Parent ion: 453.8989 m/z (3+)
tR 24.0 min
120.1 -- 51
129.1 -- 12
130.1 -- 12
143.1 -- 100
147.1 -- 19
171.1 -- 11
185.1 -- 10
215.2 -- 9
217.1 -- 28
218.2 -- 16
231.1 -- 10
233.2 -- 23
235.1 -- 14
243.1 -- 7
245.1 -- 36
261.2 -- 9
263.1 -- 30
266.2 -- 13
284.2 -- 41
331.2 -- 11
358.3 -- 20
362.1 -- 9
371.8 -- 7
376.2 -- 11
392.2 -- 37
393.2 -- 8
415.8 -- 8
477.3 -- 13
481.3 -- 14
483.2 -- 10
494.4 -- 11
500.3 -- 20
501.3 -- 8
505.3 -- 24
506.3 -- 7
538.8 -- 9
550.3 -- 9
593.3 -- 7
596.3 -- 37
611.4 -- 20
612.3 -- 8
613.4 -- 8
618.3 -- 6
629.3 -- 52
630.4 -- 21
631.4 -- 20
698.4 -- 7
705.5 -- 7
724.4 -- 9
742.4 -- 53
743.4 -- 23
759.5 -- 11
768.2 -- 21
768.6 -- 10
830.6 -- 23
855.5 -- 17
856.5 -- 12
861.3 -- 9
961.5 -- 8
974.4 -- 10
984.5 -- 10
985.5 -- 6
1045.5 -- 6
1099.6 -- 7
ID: IFDEIIETDHK
ID confidence: very high
Modifications: none; Molecular formula: C61H94N14O21; Calculated monoisotopic mass: 1358.6718 Da; Mass error: +2.3 ppm; Bonds covered: 9 of 10; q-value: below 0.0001; Protein's organism: Nitrosopumilus maritimus; Residues whose order the peaks leave open: I1-F2
Fragment ions: 120.1 immonium F; 129.1 y1-18; 130.1 y1-17; 147.1 y1; 233.2 a2; 243.1 b2-18; 261.2 b2; 266.2 y2-18; 284.2 y2; 371.8 y6^2+; 376.2 b3; 477.3 a4; 481.3 b8^2+; 483.2 y4-17; 500.3 y4; 501.3 y4 isotope; 505.3 b4; 506.3 b4 isotope; 538.8 b9^2+; 550.3 y9^2+; 618.3 b5; 629.3 y5; 630.4 y5 isotope; 724.4 y6-18; 742.4 y6; 743.4 y6 isotope; 855.5 y7; 856.5 y7 isotope; 961.5 b8; 984.5 y8; 985.5 y8 isotope; 1099.6 y9

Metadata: The sample comes from Nitrosopumilus maritimus SCM1. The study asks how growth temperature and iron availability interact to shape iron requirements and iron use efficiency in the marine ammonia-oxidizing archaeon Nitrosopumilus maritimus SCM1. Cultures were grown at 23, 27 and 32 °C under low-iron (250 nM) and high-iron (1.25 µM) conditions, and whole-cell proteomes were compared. Recorded for this sample: strain: SCM1; material: whole cells; medium: trace metal clean medium with 1 mM ammonia. The protease here was trypsin. Measurements were performed with Orbitrap Fusion as the instrument. Fragments were measured at unit resolution, so match them within 0.5 m/z.